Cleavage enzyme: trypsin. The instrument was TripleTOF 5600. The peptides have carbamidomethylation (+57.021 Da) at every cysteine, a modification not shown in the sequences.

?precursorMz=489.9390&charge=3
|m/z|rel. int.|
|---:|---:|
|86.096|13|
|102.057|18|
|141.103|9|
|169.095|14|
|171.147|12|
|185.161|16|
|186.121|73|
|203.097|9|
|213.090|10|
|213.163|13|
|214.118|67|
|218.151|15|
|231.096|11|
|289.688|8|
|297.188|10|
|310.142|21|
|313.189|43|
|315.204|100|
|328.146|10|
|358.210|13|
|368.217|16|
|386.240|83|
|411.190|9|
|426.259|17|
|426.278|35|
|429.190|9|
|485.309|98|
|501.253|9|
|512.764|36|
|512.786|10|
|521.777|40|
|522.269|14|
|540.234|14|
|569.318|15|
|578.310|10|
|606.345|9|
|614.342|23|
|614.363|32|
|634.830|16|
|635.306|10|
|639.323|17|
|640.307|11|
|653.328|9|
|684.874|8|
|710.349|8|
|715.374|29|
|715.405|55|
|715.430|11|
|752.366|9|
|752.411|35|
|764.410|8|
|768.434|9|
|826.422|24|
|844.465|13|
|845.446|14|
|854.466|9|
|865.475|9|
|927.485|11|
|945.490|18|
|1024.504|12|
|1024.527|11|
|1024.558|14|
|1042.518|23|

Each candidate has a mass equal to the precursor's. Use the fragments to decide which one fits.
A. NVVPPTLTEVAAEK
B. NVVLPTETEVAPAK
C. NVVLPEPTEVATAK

NVVLPTETEVAPAK, candidate B.

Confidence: very strong
Fragment annotation: 218.151: y2, 315.204: y3, 386.240: y4, 485.309: y5, 715.405: y7, 945.490: y9, 521.777: y10(2+), 578.310: y11(2+), 214.118: b2, 313.189: b3, 426.278: b4, 854.466: b8, 826.422: y8-18, 927.485: y9-18, 1024.527: y10-18, 512.764: y10-18(2+), 569.318: y11-18(2+), 186.121: a2, 231.096: int(TE), 86.096: Imm-L/I